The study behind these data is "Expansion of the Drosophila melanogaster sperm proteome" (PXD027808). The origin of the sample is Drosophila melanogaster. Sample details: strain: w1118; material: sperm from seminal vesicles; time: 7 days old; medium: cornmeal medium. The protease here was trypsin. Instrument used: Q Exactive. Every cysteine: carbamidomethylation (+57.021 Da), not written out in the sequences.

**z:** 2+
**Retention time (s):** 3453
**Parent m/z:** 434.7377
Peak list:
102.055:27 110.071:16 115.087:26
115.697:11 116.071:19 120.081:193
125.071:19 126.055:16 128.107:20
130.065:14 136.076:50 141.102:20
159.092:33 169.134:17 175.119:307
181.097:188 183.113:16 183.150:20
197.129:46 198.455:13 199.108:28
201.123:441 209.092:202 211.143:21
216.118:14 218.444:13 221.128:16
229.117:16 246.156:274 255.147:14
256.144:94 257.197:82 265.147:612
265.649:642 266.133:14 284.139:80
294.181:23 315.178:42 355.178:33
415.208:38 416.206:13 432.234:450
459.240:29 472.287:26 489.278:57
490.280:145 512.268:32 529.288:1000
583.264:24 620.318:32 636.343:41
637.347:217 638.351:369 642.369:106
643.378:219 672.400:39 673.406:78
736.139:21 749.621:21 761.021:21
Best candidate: EPLPWAR
Match probability: 98%
Modified residues: none
Molecular formula: C41H61N11O10
Backbone bonds with an ion: 5 of 6
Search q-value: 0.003
From protein: GH14048p (anon-WO0140519.212, Q9VE97)
Organism: Drosophila melanogaster
Measured neutral mass: 867.461 Da
Fragment annotation: a1 102.055, immonium W 159.092, y1 175.119, int. PL-CO 183.150, a2 199.108, b2-H2O 209.092, int. PL 211.143, y2 246.156, int. PW-CO 256.144, y4++ 265.147, int. PW 284.139, int. PWA 355.178, y3-NH3 415.208, y3 432.234, y4 529.288, y5 642.369